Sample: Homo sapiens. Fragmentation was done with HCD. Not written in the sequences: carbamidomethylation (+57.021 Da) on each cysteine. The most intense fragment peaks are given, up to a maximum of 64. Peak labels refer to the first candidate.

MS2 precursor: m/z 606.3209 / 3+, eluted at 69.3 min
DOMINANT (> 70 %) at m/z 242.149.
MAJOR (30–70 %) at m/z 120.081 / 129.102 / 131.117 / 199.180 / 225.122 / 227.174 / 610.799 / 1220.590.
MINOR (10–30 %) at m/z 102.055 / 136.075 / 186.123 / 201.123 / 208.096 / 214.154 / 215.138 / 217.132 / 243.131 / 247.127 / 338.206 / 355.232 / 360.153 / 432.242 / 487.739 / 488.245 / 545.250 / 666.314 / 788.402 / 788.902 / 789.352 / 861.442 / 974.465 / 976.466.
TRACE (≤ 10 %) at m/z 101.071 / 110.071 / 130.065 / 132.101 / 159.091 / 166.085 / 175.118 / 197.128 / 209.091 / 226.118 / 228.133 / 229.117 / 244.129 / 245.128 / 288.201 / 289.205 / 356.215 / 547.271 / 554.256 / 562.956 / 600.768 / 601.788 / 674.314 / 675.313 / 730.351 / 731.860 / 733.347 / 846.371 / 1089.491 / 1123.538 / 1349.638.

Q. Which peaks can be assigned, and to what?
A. {"132.101": "y1 +L", "247.127": "y2 +D", "432.242": "y4 +GK", "547.271": "y5 +D", "733.347": "y6 +W", "861.442": "y7 +K", "976.466": "y8 +D", "1123.538": "y9 +F", "1220.590": "y10 +P", "610.799": "y10(2+)", "1349.638": "y11 +E", "675.313": "y11(2+)", "731.860": "y12(2+) +L", "488.245": "y12(3+)", "788.402": "y13(2+) +L", "242.149": "b2 +LQ", "355.232": "b3 +L", "229.117": "y2-H2O", "601.788": "y10-H2O(2+)", "666.314": "y11-H2O(2+)", "225.122": "b2-NH3", "338.206": "b3-NH3", "214.154": "a2", "186.123": "internal-GK", "199.180": "internal-LL-CO", "215.138": "internal-LE-CO", "217.132": "internal-PF-CO", "227.174": "internal-LL", "243.131": "internal-LE", "244.129": "internal-DK", "245.128": "internal-PF", "356.215": "internal-LLE", "360.153": "internal-PFD", "789.352": "internal-PFDKWD", "101.071": "imm. Q", "102.055": "imm. E", "120.081": "imm. F", "159.091": "imm. W", "788.902": "y13(2+) M+1"}

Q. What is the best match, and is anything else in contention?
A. LQLLEPFDKWDGKDL [high]